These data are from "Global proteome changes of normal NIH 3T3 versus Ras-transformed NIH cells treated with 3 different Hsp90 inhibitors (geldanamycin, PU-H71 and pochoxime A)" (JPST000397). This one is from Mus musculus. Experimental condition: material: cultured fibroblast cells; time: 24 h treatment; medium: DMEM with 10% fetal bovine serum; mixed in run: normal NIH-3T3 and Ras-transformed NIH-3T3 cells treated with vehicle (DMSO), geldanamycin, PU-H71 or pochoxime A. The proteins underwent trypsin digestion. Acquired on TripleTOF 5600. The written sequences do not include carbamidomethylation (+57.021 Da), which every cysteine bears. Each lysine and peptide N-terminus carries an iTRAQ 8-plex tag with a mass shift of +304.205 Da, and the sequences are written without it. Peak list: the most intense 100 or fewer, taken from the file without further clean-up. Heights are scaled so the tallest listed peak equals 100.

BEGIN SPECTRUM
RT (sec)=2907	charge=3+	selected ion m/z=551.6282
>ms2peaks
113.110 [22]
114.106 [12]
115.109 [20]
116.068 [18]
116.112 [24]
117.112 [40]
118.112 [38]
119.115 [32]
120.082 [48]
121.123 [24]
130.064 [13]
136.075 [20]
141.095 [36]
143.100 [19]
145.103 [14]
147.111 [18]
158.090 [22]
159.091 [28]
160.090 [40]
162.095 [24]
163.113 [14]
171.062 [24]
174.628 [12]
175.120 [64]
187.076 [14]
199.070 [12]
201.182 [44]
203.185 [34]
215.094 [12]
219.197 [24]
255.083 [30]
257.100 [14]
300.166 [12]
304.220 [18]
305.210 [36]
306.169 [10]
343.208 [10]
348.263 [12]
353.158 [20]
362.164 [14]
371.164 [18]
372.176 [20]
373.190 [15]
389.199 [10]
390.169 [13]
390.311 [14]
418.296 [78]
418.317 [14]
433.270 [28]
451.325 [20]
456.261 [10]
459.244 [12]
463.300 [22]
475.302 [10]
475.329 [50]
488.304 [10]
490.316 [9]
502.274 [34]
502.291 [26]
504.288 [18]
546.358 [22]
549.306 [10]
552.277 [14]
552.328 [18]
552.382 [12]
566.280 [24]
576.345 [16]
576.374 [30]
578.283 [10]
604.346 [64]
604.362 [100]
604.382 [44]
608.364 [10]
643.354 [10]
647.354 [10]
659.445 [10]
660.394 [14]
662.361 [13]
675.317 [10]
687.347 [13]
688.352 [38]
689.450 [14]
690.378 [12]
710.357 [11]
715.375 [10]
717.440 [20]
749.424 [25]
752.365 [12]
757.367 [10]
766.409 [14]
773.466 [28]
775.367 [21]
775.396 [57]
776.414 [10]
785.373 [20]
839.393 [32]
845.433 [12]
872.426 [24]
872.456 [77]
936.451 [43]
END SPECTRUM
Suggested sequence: LGELPSWIM(+15.99)MR
Estimated confidence: 0.50
Not ruled out: LGELPSWIMM(+15.99)R (confidence 0.50)
Same sequence; the site is what is uncertain.
Precursor neutral mass: 1651.863 Da
Peak identities, assuming the first: y(1) +R (175.120), y(4) +IM(+15.99)M (566.280), y(5) +W (752.365), y(6) +S (839.393), y(7) +P (936.451), b(1) +L (418.296), b(2) +G (475.329), b(3) +E (604.362), b(4) +L (717.440), y(1)-NH3 (158.090), y(3)-CH4SO (389.199), y(6)-CH4SO (775.396), a(3) (576.374), a(4) (689.450), W immonium (159.091), tag reporter (113.110), tag reporter (114.106), tag reporter (115.109), tag reporter (116.112), tag reporter (117.112), tag reporter (118.112), tag reporter (119.115)